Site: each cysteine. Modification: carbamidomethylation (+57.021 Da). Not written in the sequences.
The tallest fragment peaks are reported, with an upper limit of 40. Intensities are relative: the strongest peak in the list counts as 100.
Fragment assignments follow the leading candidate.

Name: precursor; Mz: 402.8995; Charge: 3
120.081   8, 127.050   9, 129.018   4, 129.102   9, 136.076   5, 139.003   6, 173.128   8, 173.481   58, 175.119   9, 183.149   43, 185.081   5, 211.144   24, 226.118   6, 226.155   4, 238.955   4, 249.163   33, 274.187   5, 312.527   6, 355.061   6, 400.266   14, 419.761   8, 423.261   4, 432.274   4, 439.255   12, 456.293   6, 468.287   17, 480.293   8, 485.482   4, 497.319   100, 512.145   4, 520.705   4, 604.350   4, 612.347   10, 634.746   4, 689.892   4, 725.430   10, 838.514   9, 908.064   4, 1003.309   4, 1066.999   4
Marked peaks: y1 = 175.119; y3 = 400.266; y4 = 497.319; y4²⁺ = 249.163; y5 = 612.347; y6 = 725.430; y7 = 838.514; y7²⁺ = 419.761; y8²⁺ = 468.287; y8³⁺ = 312.527; y4-NH3 = 480.293; PL-CO internal = 183.149; PL internal = 211.144; PK internal = 226.155; PLID internal = 439.255
Ranked matches:
* GDVPLIDPPKR, very high, 99%
Chemical formula: C54H91N15O16
Calculated monoisotopic mass: 1205.6768 Da
Mass error: -0.1 ppm
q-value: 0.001
Protein's organism: Chlamydomonas reinhardtii
Termini: one end was not made by the enzyme
Order taken from the database: G1-V3, P9-K10

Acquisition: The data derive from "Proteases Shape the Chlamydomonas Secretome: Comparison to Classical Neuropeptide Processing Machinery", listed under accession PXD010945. Sample from Chlamydomonas reinhardtii. The sample: material: soluble secretome of mating gametes; extract: SDS-PAGE gel slice, tryptic digest. Cleaved with trypsin. The mass spectrometer used was Orbitrap Fusion, with HCD as the fragmentation method.